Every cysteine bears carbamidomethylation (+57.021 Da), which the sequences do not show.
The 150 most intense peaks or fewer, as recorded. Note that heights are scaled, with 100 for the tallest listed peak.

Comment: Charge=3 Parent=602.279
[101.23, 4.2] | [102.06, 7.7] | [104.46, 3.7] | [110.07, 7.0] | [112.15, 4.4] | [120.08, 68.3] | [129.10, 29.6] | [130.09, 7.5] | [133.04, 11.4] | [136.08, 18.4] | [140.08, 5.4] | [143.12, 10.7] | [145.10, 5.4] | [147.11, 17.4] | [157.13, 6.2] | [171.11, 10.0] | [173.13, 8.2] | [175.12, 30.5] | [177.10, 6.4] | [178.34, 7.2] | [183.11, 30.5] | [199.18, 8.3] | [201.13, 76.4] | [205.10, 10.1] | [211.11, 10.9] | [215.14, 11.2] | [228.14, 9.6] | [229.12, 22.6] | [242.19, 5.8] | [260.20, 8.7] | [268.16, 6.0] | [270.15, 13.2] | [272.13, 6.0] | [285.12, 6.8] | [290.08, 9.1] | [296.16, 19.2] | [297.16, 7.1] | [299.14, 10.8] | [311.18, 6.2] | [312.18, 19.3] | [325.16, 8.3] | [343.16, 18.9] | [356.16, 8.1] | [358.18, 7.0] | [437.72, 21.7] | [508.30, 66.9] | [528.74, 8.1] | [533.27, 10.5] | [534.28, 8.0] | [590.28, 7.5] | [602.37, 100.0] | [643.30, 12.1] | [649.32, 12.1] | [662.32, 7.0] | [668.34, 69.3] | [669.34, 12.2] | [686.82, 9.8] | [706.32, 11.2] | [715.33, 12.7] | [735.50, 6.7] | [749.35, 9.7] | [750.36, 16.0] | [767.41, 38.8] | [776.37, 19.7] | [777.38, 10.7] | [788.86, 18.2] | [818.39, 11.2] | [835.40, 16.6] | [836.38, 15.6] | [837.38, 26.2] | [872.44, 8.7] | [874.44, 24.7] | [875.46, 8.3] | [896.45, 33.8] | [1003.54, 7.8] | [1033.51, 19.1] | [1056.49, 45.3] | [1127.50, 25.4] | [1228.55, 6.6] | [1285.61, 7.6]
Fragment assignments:
- 175.12: y1
- 312.18: y2
- 508.30: y4
- 668.34: y5
- 767.41: y6
- 896.45: y7
- 1056.49: y8
- 528.74: y8^2
- 1127.50: y9
- 1228.55: y10
- 1285.61: y11
- 643.30: y11^2
- 686.82: y12^2
- 715.33: y13^2
- 788.86: y14^2
- 229.12: b2
- 749.35: b8
- 706.32: y13-18^2
- 211.11: b2-18
- 358.18: b3-18
- 102.06: a1
- 201.13: a2
- 177.10: FG-28 internal
- 205.10: FG internal
- 290.08: CQ(deam) internal
- 110.07: H immonium
- 120.08: F immonium
- 133.04: C(cam) immonium
- 669.34: y5 isotope
First choice: EVFGSGTACQ(deam)VCPVHR (prob. 0.99)
Elemental formula: C75H117N23O25S2; Share of listed intensity explained: 50%; Taxon: Homo sapiens

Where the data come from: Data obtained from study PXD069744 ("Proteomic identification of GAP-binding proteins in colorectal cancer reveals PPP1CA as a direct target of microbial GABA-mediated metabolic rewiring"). The sample derives from Homo sapiens. The sample: strain: RKO; material: cell lysate; health: colorectal cancer; treatment: glyceraldehyde 3-phosphate. The proteins had been digested by trypsin. Fragmentation was carried out by HCD, with Orbitrap Fusion Lumos as the instrument.